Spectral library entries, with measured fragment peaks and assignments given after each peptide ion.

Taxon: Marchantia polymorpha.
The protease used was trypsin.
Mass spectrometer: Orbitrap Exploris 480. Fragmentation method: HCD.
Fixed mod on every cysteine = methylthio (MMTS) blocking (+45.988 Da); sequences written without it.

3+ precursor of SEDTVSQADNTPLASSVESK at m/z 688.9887
-----
	126.055 = 7
	129.054 = 3
	129.102 = 9 y(1)-H2O
	130.086 = 3 y(1)-NH3
	131.070 = 12
	144.065 = 3
	147.112 = 6 y(1)
	149.081 = 8
	154.050 = 10
	171.076 = 15
	173.128 = 5 int. TV-CO
	181.060 = 3
	183.149 = 26 int. PL-CO
	189.087 = 49 a(2)
	198.087 = 3 int. SQ-H2O
	199.071 = 9 b(2)-H2O
	199.107 = 3 int. TP
	200.103 = 3 int. QA
	201.123 = 4 int. TV
	205.107 = 5
	211.144 = 16 int. PL
	216.098 = 30 int. SQ
	216.134 = 3 y(2)-H2O
	217.082 = 55 b(2)
	223.117 = 4 y(4)-NH3(2+)
	230.077 = 5 int. DN
	234.144 = 22 y(2)
	245.076 = 3 int. ED
	256.128 = 3
	270.144 = 3
	282.181 = 6 int. PLA
	287.134 = 7 int. SQA
	298.139 = 12 int. DTV-H2O
	301.113 = 3 int. ADN
	314.097 = 3 b(3)-H2O
	315.130 = 3 int. QAD
	315.165 = 3 int. VSQ
	316.149 = 6 int. DTV
	327.166 = 4
	328.113 = 4
	331.124 = 5 int. DNT
	332.108 = 23 b(3)
	345.176 = 7 y(3)-H2O
	363.187 = 10 y(3)
	367.125 = 3
	369.212 = 4 int. PLAS
	384.151 = 3
	385.136 = 4
	385.172 = 4
	402.161 = 15 int. SQAD
	403.181 = 4 int. DTVS
	415.145 = 25 b(4)-H2O
	433.156 = 24 b(4)
	438.235 = 4
	456.246 = 3 int. PLASS
	459.250 = 26 y(9)(2+)
	462.255 = 6 y(4)
	486.221 = 5
	496.203 = 4
	499.178 = 4
	504.230 = 5 a(5)
	514.213 = 18 b(5)-H2O
	516.204 = 4
	532.224 = 7 b(5)
	537.303 = 5
	549.288 = 11 y(5)
	555.315 = 3 int. PLASSV
	599.243 = 5
	600.225 = 3
	601.242 = 3 b(6)-H2O
	617.251 = 12
	619.257 = 4 b(6)
	631.782 = 21
	636.319 = 31 y(6)
	651.281 = 8
	684.355 = 7
	706.339 = 3
	707.356 = 58 y(7)
	716.314 = 3
	729.305 = 4 b(7)-H2O
	753.380 = 3
	758.865 = 3 y(15)-NH3(2+)
	771.388 = 3
	818.355 = 3 b(8)
	820.440 = 27 y(8)
	899.483 = 8 y(9)-H2O
	917.492 = 100 y(9)
	932.401 = 4
	933.387 = 4 b(9)
	1000.526 = 3 y(10)-H2O
	1018.539 = 6 y(10)
	1114.571 = 4 y(11)-H2O
	1130.459 = 3 b(11)-H2O
	1132.584 = 4 y(11)
	1148.469 = 3 b(11)
	1229.596 = 4 y(12)-H2O
	1230.593 = 5 y(12)-NH3
	1247.612 = 5 y(12)
	1300.636 = 5 y(13)-H2O
	1318.650 = 4 y(13)
-----
Reliability: high, 99%